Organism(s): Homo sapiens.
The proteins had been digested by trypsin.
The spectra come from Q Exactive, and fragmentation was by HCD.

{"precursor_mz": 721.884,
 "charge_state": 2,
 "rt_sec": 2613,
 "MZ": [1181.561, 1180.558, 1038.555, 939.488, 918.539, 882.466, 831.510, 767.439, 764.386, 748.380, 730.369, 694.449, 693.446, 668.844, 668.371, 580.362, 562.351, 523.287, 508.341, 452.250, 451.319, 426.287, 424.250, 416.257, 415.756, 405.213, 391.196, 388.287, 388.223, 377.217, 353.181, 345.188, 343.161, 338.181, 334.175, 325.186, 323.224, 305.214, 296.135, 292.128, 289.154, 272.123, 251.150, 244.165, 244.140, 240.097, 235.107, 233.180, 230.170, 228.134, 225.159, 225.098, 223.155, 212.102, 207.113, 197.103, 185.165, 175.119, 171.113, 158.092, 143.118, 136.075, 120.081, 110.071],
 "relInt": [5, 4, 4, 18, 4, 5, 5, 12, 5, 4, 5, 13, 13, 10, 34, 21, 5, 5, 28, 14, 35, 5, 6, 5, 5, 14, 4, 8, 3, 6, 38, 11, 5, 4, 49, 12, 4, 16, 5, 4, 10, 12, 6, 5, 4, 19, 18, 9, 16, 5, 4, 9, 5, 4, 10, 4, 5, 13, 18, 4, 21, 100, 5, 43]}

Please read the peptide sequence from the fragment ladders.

At charge 2+, a precursor m/z of 721.884 gives a neutral mass of 1441.753 Da.

y-ion series, C-terminus onward, starting at 19.018 (water plus a proton):
y1 451.319: +432.301 = K(+304.21)
y2 508.341: +57.022 = G
y3 668.371: +160.030 = C(+57.02)
y4 767.439: +99.068 = V
y5 882.466: +115.027 = D
y6 939.488: +57.022 = G
y7 1038.555: +99.067 = V
How far from the last y ion to MH+? 404.21 = a gap of unknown composition

b series | from N-terminus | start H+ (1.007):
b2 171.113: +170.106 = perhaps A + V, or G + L/I (order unknown)
b3 334.175: +163.062 = Y
b4 405.213: +71.038 = A

Combined: [170.106]YAVGDVC[+57.0215]GK[+304.2071]. These steps give only the mass of each gap.

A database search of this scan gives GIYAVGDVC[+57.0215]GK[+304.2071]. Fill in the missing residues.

170.106 = GI (calculated 170.106)
Its calculated mass is 1441.756 Da, and the precursor gives 1441.753.

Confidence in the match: firm, 99%
Peaks accounted for:
m/z 136.075: imm Y
m/z 143.118: a2
m/z 171.113: b2
m/z 207.113: int. YA-CO
m/z 228.134: int. AVG
m/z 235.107: int. YA
m/z 272.123: int. VGD
m/z 305.214: intact tag
m/z 334.175: b3
m/z 343.161: int. AVGD
m/z 377.217: a4
m/z 391.196: int. YAVG
m/z 405.213: b4
m/z 451.319: y1
m/z 508.341: y2
m/z 668.371: y3
m/z 767.439: y4
m/z 882.466: y5
m/z 939.488: y6
m/z 1038.555: y7